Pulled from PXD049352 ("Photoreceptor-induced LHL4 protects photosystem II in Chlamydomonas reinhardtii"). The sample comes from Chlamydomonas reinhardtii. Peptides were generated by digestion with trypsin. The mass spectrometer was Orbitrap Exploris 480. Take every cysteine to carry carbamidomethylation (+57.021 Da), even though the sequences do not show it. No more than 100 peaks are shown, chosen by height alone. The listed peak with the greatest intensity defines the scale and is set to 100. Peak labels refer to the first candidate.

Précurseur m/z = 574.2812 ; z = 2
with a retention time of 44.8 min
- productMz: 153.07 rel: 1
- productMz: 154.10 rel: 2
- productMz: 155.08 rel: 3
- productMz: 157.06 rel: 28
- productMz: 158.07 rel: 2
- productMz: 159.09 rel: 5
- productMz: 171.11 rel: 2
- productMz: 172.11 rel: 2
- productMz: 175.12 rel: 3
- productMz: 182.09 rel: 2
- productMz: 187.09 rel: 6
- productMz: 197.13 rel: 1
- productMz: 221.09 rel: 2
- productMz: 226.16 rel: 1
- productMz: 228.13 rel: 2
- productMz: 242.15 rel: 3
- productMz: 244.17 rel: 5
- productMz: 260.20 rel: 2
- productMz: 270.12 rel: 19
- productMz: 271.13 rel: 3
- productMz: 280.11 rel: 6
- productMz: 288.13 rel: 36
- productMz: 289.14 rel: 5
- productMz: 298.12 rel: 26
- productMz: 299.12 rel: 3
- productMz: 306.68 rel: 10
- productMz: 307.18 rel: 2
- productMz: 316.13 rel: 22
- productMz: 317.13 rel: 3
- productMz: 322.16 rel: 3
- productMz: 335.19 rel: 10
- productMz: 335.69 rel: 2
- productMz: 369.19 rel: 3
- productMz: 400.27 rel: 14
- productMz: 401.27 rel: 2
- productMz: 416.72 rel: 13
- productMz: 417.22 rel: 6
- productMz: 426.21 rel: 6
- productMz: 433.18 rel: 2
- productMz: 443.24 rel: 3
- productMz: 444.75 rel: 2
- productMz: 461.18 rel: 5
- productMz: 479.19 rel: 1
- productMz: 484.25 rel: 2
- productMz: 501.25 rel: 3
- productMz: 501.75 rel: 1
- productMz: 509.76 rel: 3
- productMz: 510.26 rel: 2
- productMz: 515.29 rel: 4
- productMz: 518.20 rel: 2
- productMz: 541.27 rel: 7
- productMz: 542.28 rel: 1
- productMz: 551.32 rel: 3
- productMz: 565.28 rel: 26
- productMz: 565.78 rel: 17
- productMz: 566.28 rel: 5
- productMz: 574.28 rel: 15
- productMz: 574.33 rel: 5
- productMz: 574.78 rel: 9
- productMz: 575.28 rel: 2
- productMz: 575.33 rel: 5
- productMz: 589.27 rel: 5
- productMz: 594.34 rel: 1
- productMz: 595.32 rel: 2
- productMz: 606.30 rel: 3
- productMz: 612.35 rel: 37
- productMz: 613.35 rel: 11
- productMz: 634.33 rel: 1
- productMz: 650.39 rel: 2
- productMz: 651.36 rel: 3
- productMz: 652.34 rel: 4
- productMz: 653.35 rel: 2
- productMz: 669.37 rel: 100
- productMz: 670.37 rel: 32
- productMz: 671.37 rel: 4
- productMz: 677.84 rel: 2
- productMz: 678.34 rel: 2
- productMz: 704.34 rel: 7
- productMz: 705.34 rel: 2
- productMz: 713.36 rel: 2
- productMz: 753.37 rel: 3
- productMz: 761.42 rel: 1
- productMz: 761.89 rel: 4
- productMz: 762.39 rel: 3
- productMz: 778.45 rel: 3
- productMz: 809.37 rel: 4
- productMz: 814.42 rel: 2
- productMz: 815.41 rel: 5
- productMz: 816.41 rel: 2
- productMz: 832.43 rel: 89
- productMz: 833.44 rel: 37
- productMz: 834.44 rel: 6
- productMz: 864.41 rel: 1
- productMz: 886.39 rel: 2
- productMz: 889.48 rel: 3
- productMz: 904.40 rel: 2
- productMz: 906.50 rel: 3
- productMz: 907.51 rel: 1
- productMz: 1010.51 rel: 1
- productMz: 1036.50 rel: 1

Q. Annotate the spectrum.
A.
mz,ion
244.17,y2+
400.27,y3+
515.29,y4+
612.35,y5+
306.68,y5++
669.37,y6+
335.19,y6++
832.43,y7+
416.72,y7++
509.76,y8++
316.13,b2+
479.19,b3+
904.40,b7+
226.16,y2-H2O+
594.34,y5-H2O+
595.32,y5-NH3+
651.36,y6-H2O+
652.34,y6-NH3+
814.42,y7-H2O+
815.41,y7-NH3+
501.25,y8-NH3++
298.12,b2-H2O+
461.18,b3-H2O+
518.20,b4-H2O+
886.39,b7-H2O+
288.13,a2+
565.28,precursor-H2O++
574.28,precursor++
155.08,int(GP)
221.09,int(YG)
369.19,int(PDR)
426.21,int(GPDR)
159.09,immonium W
289.14,a2+ isotope
299.12,b2-H2O+ isotope
307.18,y5++ isotope
317.13,b2+ isotope
335.69,y6++ isotope
401.27,y3+ isotope
417.22,y7++ isotope
501.75,y8-NH3++ isotope
510.26,y8++ isotope
565.78,precursor-H2O++ isotope
566.28,precursor-H2O++ 2nd isotope
574.78,precursor++ isotope
613.35,y5+ isotope
653.35,y6-NH3+ isotope
670.37,y6+ isotope
671.37,y6+ 2nd isotope
816.41,y7-NH3+ isotope
833.44,y7+ isotope
834.44,y7+ 2nd isotope

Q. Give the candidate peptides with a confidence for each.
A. EWYGPDRPK, 99%

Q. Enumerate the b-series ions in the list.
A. b2, b3 and b7.